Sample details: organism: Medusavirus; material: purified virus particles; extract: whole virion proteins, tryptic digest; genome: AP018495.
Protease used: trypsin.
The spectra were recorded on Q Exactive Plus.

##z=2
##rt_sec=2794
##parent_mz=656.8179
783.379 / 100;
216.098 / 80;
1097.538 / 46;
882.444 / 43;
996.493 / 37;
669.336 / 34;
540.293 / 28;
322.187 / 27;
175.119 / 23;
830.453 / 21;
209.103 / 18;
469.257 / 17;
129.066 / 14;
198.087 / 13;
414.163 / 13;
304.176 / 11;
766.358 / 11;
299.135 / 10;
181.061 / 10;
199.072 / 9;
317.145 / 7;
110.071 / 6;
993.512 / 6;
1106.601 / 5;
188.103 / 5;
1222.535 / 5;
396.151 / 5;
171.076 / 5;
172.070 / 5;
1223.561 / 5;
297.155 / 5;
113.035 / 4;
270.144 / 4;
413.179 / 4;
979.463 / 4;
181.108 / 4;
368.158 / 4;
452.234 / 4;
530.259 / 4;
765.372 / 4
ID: TNTNVNEAFFR - very high, 99%
Formula: C57H85N17O19
Calculated monoisotopic mass: 1311.6208 Da
Intensity explained: 81%
Cleavages seen: 9 of 10
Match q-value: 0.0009
Measured neutral mass: 1311.621 Da
Residues whose order the peaks leave open: T1-N2
Fragment annotation:
783.379 y(6)
216.098 b(2)
1097.538 y(9)
882.444 y(7)
996.493 y(8)
669.336 y(5)
540.293 y(4)
322.187 y(2)
175.119 y(1)
469.257 y(3)
198.087 b(2)-18
414.163 b(4)-17
304.176 y(2)-18
766.358 y(6)-17
299.135 b(3)-18
199.072 b(2)-17
317.145 b(3)
188.103 a(2)
413.179 b(4)-18
979.463 y(8)-17
452.234 y(3)-17
530.259 b(5)
765.372 y(6)-18